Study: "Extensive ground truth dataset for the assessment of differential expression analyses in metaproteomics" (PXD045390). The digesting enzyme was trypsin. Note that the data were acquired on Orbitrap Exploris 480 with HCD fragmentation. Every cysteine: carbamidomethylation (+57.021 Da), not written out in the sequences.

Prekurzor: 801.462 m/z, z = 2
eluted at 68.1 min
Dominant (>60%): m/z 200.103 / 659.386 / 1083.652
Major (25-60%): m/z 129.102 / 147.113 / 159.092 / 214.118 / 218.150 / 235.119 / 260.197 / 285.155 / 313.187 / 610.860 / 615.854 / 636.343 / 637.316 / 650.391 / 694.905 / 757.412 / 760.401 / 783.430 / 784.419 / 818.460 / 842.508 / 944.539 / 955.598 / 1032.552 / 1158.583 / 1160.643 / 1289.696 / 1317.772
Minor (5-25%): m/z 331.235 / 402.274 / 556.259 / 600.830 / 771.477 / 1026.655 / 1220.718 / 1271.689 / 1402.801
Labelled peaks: y1 +K 147.113 | y2 +A 218.150 | y3 +L 331.235 | y4 +A 402.274 | y7 +LQQ 771.477 | y8 +A 842.508 | y9 +I 955.598 | y11 +GA 1083.652 | y12 +H 1220.718 | y12²⁺ 610.860 | y13 +P 1317.772 | y13²⁺ 659.386 | y14²⁺ +A 694.905 | b2 +VN 214.118 | b3 +A 285.155 | b8 760.401 | b10 +AL 944.539 | b12²⁺ +QQ 600.830 | b13 +A 1271.689 | b13²⁺ 636.343 | y1-H2O 129.102 | PH internal 235.119
What it could be:
  VNAPHGAIALQQALAK	very strong
Mods: none
Formula: C71H120N22O20
Calculated mass: 1600.9049 Da
Explained intensity: 58%
Bond coverage: 12 of 15
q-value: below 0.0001
Stretches of unproven order: V1-N2, G6-A7
Another precursor seems to contribute: AQLEKDVSATEGILK, charge 2, m/z 801.44; its peaks: b2 200.103 | y2 260.197 | b3 313.187 | b7 784.419 | y8 818.460 | y10 1032.552 | y12 1289.696